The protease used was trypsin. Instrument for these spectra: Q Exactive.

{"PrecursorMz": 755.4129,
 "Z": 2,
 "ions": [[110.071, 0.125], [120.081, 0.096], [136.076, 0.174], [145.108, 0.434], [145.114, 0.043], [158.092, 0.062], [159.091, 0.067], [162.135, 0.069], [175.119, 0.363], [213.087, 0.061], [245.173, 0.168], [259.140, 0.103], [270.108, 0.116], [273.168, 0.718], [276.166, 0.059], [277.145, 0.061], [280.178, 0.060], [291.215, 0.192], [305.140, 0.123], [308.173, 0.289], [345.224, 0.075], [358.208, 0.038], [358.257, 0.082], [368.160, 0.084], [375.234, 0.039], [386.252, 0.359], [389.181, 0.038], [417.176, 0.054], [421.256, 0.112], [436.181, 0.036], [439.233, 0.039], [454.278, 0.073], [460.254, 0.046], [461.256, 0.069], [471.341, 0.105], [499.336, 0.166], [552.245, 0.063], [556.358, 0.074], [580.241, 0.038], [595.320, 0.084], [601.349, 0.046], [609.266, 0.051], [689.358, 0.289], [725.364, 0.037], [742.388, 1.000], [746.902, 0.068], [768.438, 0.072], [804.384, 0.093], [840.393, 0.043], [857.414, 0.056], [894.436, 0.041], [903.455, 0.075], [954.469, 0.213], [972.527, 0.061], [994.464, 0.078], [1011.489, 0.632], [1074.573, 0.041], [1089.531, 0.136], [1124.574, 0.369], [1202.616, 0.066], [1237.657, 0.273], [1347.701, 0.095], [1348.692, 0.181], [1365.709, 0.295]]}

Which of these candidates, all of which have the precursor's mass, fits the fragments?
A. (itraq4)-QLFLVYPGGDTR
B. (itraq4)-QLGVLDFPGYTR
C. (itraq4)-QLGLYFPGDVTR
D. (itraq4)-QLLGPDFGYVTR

Result: D, (itraq4)-QLLGPDFGYVTR.

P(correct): 99%
Assigned peaks:
120.081  imm(F)
136.076  imm(Y)
145.108  whole tag
158.092  y1-17
175.119  y1
213.087  int(PD)
245.173  a1
259.140  y2-17
270.108  int(GPD)
273.168  b1
276.166  y2
358.208  y3-17
358.257  a2
368.160  int(FGY)
375.234  y3
386.252  b2
417.176  int(GPDF)
471.341  a3
499.336  b3
556.358  b4
580.241  int(PDFGY)
595.320  y5
725.364  y6-17
742.388  y6
746.902  p-17^2
768.438  b6
840.393  y7-17
857.414  y7
954.469  y8
972.527  b8
994.464  y9-17
1011.489  y9
1124.574  y10
1237.657  y11